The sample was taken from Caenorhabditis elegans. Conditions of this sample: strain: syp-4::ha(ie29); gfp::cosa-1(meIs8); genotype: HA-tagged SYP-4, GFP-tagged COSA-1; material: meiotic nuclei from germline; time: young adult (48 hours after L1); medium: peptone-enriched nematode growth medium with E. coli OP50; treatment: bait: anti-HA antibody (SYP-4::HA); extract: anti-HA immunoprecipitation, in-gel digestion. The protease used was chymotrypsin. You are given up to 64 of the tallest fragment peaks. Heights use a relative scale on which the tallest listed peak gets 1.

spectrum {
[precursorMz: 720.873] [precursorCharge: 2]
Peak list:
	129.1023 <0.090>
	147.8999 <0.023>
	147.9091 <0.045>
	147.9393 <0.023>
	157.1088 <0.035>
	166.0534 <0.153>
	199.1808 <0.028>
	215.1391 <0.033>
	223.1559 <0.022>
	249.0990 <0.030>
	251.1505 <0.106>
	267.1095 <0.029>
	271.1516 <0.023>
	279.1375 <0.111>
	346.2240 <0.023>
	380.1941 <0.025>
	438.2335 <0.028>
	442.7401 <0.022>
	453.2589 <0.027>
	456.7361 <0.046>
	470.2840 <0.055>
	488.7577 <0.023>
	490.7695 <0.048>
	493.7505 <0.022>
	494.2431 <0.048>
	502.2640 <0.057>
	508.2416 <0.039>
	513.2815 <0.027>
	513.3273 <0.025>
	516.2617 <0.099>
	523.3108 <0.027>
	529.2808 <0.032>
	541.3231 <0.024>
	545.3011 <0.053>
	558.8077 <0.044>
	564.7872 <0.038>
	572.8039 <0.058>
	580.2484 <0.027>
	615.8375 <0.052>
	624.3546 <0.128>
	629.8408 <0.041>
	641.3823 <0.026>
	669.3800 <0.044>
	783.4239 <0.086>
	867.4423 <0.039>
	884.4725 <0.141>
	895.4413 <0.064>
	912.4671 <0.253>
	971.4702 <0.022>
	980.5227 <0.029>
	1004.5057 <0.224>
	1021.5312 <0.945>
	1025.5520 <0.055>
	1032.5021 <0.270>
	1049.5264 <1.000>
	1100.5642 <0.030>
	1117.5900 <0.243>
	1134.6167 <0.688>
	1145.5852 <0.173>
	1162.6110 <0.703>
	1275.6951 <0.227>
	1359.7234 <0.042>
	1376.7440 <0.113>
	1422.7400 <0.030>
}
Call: RNAKAQNEHLLM(ox)
Reliability: high
Lower-ranked matches: none found
Calculated mass: 1439.7303 Da
Cleavages seen: 9 of 11
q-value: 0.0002
Measured neutral mass: 1439.731 Da
Interpreted peaks: 166.0534 = y1, 215.1391 = y2-CH4SO, 223.1559 = internal HL-CO, 249.0990 = internal EH-H2O, 251.1505 = internal HL, 267.1095 = internal EH, 271.1516 = b2, 279.1375 = y2, 380.1941 = internal EHL, 453.2589 = b4-NH3, 456.7361 = b8^2, 470.2840 = b4, 513.3273 = a5, 516.2617 = b9-H2O^2, 523.3108 = b5-H2O, 529.2808 = y4, 541.3231 = b5, 572.8039 = b10-H2O^2, 629.8408 = b11-NH3^2, 641.3823 = a6, 669.3800 = b6, 783.4239 = b7, 884.4725 = a8, 895.4413 = b8-NH3, 912.4671 = b8, 971.4702 = y8, 1021.5312 = a9, 1032.5021 = b9-NH3, 1049.5264 = b9, 1134.6167 = a10, 1145.5852 = b10-NH3, 1162.6110 = b10, 1275.6951 = b11